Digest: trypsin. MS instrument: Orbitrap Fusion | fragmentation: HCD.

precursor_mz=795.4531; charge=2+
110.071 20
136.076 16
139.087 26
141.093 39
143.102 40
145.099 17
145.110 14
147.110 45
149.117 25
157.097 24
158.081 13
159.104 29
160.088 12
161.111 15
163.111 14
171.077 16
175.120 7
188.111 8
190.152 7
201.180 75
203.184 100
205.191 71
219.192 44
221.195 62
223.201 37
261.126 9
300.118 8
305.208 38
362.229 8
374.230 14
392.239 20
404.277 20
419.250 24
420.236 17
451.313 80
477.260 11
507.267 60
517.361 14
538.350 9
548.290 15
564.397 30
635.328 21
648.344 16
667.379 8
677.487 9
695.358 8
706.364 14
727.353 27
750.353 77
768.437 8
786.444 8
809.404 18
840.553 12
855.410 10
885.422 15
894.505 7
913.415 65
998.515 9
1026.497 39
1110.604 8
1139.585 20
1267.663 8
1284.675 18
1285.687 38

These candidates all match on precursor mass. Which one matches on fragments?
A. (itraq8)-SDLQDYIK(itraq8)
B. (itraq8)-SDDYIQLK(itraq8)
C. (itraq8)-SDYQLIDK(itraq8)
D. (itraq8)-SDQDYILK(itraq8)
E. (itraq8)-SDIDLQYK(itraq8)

Best fit: D

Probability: 0.99
Annotated peaks: imm. Y 136.076, b(1) 392.239, y(1) 451.313, b(2) 507.267, y(2) 564.397, b(3) 635.328, y(3) 677.487, b(4) 750.353, p-H2O++ 786.444, y(4) 840.553, a(5) 885.422, b(5) 913.415, b(6) 1026.497, b(7) 1139.585